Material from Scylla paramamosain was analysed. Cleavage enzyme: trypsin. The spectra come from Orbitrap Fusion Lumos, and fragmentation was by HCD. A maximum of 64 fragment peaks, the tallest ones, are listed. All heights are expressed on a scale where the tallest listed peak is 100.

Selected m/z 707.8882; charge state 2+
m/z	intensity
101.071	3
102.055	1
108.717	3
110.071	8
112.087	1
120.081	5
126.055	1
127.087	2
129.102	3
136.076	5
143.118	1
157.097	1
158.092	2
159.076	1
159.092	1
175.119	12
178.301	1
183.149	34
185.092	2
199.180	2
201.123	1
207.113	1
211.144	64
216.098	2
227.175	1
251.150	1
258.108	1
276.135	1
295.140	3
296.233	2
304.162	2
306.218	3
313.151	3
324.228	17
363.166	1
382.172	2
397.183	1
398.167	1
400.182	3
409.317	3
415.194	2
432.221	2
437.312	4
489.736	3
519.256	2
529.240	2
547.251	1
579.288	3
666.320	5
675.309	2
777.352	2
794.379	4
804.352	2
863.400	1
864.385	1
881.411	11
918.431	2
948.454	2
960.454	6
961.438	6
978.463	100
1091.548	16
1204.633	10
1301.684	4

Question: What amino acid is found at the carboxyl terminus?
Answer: It is arginine (R).

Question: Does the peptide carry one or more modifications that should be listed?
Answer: No.

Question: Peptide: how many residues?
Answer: Residues: 12.

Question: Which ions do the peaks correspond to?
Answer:
ion	m/z
imm Q	101.071
imm E	102.055
imm R-NH3	112.087
imm F	120.081
internal PS-CO	157.097
y1-NH3+	158.092
y1+	175.119
a2+	183.149
internal PS	185.092
internal II-CO	199.180
b2+	211.144
internal SQ	216.098
internal II	227.175
internal QE	258.108
internal FQ	276.135
internal PSQ-H2O	295.140
a3+	296.233
y2+	304.162
b3-H2O+	306.218
internal PSQ	313.151
b3+	324.228
internal QSF	363.166
internal PSQS	400.182
a4+	409.317
y3-NH3+	415.194
y3+	432.221
b4+	437.312
y8++	489.736
internal PSQSF	547.251
y4+	579.288
y5+	666.320
internal PSQSFQ	675.309
y6-NH3+	777.352
y6+	794.379
y7-H2O+	863.400
y7-NH3+	864.385
y7+	881.411
y8-H2O+	960.454
y8-NH3+	961.438
y8+	978.463
y9+	1091.548
y10+	1204.633
y11+	1301.684

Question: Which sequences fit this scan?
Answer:
1. IPIIPSQSFQER (near certain, 99%)

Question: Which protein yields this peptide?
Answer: glutamate dehydrogenase [NAD(P)(+)] (GDH, A0A0B5CZE6), residues 480 to 491 (shared; other genes: 2).

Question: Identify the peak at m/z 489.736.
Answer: The ion y8++ gives the peak at m/z 489.736; it corresponds to the last 8 residues (PSQSFQER), charge 2+.

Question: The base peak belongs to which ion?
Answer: The annotation at m/z 978.463 is y8+, which stands for the last 8 residues (PSQSFQER), charge 1+.